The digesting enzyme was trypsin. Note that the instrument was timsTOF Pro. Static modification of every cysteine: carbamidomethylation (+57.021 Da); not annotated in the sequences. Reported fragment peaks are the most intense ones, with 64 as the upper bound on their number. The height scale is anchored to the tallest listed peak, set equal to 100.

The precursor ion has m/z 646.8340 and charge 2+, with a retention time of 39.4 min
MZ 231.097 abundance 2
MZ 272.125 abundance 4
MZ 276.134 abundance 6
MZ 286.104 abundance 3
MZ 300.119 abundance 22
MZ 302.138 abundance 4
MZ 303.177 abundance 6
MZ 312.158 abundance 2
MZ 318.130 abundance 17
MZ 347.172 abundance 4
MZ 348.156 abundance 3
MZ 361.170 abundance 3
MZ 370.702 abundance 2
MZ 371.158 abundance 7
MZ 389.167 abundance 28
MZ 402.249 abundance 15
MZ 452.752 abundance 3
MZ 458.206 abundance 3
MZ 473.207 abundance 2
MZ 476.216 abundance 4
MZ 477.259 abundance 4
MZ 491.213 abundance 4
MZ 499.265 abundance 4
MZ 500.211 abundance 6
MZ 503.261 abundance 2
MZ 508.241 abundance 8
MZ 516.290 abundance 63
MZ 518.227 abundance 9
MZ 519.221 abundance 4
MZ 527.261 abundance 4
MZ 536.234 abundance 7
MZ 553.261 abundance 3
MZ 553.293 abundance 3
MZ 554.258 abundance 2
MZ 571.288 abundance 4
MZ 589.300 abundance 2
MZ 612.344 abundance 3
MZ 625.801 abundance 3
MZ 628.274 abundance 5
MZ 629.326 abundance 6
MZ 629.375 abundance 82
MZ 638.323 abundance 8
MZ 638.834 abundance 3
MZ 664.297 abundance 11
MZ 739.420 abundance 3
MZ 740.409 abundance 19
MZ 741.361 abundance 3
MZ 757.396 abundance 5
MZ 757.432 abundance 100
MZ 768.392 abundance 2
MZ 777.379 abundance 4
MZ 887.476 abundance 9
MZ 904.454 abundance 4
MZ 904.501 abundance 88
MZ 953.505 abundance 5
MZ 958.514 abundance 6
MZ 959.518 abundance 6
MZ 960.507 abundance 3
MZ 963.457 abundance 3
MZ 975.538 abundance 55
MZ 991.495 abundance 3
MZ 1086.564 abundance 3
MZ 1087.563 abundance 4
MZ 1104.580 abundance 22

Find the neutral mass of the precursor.
It is 1291.653 Da, since (m/z − 1.00728) × 2 gives that value.

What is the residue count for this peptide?
Number of residues: 11.

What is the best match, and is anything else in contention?
STEAFQLNVQR
Confidence: 99%

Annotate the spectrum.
[(757.43, "y6"), (904.50, "y7"), (629.38, "y5"), (516.29, "y4"), (975.54, "y8"), (389.17, "b4"), (300.12, "b3-H2O"), (1104.58, "y9"), (740.41, "y6-NH3"), (318.13, "b3"), (402.25, "y3"), (664.30, "b6"), (887.48, "y7-NH3"), (518.23, "b5-H2O"), (638.32, "prec-NH3(2+)"), (508.24, "a5"), (536.23, "b5"), (371.16, "b4-H2O"), (959.52, "y8-NH3 isotope"), (958.51, "y8-NH3"), (276.13, "internal FQ"), (303.18, "y2"), (499.27, "y4-NH3"), (777.38, "b7"), (1087.56, "y9-NH3"), (347.17, "internal AFQ"), (302.14, "internal TEA"), (476.22, "internal EAFQ"), (612.34, "y5-NH3"), (1086.56, "y9-H2O"), (361.17, "a4"), (452.75, "y7(2+)"), (348.16, "internal EAF"), (231.10, "internal TE"), (503.26, "internal FQLN")]

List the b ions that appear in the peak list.
b3, b4, b5, b6 and b7.

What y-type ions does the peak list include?
y2, y3, y4, y5, y6, y7, y8 and y9.